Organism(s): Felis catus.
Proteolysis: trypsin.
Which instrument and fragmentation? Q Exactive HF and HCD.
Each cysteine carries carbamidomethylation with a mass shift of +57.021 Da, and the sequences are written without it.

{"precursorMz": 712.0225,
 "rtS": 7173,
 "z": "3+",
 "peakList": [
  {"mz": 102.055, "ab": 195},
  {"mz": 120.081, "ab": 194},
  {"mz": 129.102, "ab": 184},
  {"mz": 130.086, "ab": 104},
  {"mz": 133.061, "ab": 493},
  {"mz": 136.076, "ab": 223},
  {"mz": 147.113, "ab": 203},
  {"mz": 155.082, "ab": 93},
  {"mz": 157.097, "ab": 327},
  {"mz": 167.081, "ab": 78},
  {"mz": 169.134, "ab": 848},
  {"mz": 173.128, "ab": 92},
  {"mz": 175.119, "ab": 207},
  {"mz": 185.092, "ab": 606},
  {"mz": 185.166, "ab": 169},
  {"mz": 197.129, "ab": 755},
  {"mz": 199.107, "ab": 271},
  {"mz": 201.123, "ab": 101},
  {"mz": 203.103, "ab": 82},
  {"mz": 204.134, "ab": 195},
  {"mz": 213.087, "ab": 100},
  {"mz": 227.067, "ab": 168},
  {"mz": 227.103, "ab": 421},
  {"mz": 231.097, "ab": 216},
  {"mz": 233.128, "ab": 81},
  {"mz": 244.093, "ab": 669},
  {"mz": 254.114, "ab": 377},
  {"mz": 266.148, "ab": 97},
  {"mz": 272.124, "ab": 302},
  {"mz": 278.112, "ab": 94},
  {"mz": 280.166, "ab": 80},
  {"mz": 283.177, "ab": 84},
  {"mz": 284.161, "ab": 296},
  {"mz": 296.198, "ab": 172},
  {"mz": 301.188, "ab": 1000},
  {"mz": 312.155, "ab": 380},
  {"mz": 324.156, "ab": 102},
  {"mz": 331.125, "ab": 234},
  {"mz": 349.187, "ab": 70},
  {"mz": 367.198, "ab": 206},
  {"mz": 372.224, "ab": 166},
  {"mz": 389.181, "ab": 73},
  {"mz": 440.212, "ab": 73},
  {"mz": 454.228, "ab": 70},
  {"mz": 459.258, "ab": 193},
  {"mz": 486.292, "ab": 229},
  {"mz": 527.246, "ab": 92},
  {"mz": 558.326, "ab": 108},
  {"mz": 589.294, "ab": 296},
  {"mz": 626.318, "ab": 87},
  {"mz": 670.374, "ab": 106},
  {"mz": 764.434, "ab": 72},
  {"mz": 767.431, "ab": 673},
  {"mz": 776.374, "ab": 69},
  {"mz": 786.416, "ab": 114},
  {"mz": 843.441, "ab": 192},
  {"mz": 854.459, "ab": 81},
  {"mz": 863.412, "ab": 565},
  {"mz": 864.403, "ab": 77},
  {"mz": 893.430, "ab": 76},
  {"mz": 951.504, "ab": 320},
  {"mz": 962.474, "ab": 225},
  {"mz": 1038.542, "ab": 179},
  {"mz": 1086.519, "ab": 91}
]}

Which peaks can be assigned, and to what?
y(1)+ 147.113 | y(2)+ 204.134 | y(3)+ 301.188 | y(4)+ 372.224 | y(5)+ 459.258 | y(6)+ 558.326 | y(8)+ 786.416 | y(9)+ 843.441 | y(11)+ 1086.519 | b(2)+ 244.093 | b(3)+ 331.125 | b(5)+ 527.246 | b(6)+ 626.318 | y(1)-H2O+ 129.102 | y(1)-NH3+ 130.086 | y(3)-H2O+ 283.177 | y(3)-NH3+ 284.161 | b(2)-NH3+ 227.067 | internal PVV 296.198 | internal PVD 312.155 | internal PEP 324.156 | internal PVDQ 440.212 | immonium E 102.055

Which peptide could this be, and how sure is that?
DQSPVVPEPVDQGPMVSAPGK (firm)

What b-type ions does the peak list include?
b2, b3, b5 and b6.